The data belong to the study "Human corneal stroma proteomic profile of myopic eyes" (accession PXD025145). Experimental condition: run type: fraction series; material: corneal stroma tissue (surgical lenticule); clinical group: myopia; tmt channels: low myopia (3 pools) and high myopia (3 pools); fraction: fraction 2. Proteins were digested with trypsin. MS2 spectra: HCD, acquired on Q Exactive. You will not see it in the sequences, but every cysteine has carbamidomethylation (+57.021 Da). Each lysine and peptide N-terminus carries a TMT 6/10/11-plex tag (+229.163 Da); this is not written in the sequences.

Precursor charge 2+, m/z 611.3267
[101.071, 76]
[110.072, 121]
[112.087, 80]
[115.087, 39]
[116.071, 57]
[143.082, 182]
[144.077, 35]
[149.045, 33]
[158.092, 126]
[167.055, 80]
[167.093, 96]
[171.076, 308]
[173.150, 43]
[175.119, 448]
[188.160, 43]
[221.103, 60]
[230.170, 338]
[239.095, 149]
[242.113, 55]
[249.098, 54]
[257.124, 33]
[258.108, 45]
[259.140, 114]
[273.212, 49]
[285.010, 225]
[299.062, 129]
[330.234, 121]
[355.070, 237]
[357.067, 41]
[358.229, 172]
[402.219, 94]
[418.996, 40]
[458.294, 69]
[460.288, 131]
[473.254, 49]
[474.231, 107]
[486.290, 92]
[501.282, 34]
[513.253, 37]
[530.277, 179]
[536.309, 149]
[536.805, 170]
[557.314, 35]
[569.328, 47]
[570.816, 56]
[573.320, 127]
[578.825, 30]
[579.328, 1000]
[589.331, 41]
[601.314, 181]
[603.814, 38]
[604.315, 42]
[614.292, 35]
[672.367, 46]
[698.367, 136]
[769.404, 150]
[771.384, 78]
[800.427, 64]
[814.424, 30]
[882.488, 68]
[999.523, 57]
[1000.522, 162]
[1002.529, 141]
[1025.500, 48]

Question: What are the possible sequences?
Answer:
  QQM[Oxidation]EALTR | 99%

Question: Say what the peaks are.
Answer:
101.071	imm(Q)
112.087	imm(R-NH3)
158.092	y1-NH3
175.119	y1
230.170	cleaved tag
259.140	y2-NH3
330.234	a1
358.229	b1
458.294	a2
460.288	y4
486.290	b2
569.328	b3-CH4SO
579.328	precursor-CH4SO 2+
589.331	y5
672.367	y6-CH4SO
698.367	b4-CH4SO
769.404	b5-CH4SO
800.427	y7-CH4SO
882.488	b6-CH4SO

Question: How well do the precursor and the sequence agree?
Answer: Theoretical m/z 611.3266; mass error +0.2 ppm.